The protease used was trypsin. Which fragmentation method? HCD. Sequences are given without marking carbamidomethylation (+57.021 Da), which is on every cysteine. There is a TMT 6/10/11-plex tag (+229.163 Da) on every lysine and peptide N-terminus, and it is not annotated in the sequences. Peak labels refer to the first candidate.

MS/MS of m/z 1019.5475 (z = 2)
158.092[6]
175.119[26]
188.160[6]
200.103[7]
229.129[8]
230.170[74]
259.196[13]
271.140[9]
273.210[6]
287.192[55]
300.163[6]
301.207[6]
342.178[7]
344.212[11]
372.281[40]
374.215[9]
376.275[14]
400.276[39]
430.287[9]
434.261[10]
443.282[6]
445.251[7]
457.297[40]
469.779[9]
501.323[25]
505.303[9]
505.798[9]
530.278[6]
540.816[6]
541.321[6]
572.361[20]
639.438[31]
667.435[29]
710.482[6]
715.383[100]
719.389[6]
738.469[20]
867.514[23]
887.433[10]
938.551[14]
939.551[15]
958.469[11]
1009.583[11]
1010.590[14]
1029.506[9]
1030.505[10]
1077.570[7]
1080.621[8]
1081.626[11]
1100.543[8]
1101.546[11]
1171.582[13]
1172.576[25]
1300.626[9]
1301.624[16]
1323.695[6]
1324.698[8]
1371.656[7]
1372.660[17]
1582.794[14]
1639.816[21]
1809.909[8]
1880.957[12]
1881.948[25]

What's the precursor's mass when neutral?
By the relation M = (m/z − 1.00728) × 2, M is 2037.080 Da.

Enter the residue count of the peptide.
22 residues in total.

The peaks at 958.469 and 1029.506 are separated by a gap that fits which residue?
That is a gap of 71.037, so it matches alanine (A) (residue mass 71.037).

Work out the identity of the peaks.
* 175.12 = y1 +R
* 374.22 = y4 +GAA
* 445.25 = y5 +A
* 715.38 = y9
* 887.43 = y11 +GD
* 958.47 = y12 +A
* 1029.51 = y13 +A
* 1100.54 = y14 +A
* 1171.58 = y15 +A
* 1300.63 = y16 +E
* 1371.66 = y17 +A
* 287.19 = b1 +G
* 400.28 = b2 +L
* 457.30 = b3 +G
* 667.44 = b5 +PL
* 738.47 = b6 +A
* 867.51 = b7 +E
* 938.55 = b8 +A
* 1009.58 = b9 +A
* 1080.62 = b10 +A
* 158.09 = y1-NH3
* 229.13 = y2-NH3
* 300.16 = y3-NH3
* 259.20 = a1
* 372.28 = a2
* 639.44 = a5
* 200.10 = internal AAG
* 271.14 = internal AAAG
* 230.17 = cleaved tag
* 939.55 = b8 13C
* 1010.59 = b9 13C
* 1030.51 = y13 13C

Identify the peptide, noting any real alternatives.
GLGPLAEAAAAGDGAAAAGAAR (prob. 99%)

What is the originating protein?
Striatin (STRN, O43815, Homo sapiens), residues 23 to 44 (other genes whose proteins hold it: 1).